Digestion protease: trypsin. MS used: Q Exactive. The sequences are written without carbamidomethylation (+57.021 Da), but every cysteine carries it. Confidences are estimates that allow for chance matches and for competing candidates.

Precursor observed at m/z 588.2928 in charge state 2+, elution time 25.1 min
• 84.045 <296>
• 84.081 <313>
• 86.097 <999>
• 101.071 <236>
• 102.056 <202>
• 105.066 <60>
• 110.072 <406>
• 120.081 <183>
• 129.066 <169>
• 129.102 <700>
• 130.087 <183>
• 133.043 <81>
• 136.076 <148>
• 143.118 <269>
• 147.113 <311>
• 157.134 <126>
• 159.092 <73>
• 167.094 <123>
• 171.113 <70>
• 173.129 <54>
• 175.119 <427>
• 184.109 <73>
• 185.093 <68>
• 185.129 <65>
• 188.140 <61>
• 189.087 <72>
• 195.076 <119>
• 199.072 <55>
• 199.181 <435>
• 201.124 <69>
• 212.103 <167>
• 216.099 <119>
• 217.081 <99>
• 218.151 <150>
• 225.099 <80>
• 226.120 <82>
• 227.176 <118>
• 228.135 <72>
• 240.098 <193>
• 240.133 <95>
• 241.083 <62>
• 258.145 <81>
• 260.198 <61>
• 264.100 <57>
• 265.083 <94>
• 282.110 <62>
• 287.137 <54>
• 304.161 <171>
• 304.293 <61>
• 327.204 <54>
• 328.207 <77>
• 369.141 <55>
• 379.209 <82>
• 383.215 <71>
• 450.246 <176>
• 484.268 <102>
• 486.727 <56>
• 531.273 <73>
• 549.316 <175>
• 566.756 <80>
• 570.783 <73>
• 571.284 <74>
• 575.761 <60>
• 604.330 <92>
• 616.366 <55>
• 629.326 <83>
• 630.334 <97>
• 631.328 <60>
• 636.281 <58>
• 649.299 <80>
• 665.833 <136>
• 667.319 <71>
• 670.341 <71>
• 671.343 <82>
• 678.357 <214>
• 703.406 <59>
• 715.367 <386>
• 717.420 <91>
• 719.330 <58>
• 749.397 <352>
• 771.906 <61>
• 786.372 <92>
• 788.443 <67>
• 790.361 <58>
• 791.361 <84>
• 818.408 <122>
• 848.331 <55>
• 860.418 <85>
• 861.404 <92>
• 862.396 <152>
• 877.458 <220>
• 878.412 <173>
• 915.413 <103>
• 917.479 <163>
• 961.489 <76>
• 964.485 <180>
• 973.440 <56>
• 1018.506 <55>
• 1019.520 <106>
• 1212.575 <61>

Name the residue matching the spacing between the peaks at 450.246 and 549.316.
The separation is 99.070, consistent with valine (V) at residue mass 99.068.

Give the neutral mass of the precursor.
1174.571 Da, where the mass equals 2 times (m/z − 1.00728).

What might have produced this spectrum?
  NPSQAEVAGFR 0.99

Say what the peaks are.
84.045,imm(E-H2O)
101.071,imm(Q)
102.056,imm(E)
120.081,imm(F)
175.119,y1
184.109,a2
195.076,b2-NH3
212.103,b2
282.110,b3-NH3
379.209,y3
450.246,y4
531.273,y10 2+
549.316,y5
678.357,y6
749.397,y7
877.458,y8
964.485,y9

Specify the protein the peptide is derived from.
Splicing factor Cactin (TGGT1_244380, S7VMZ6), residues 27 to 37.

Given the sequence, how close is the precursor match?
The theoretical m/z is 588.2938, which gives an error of -1.7 ppm.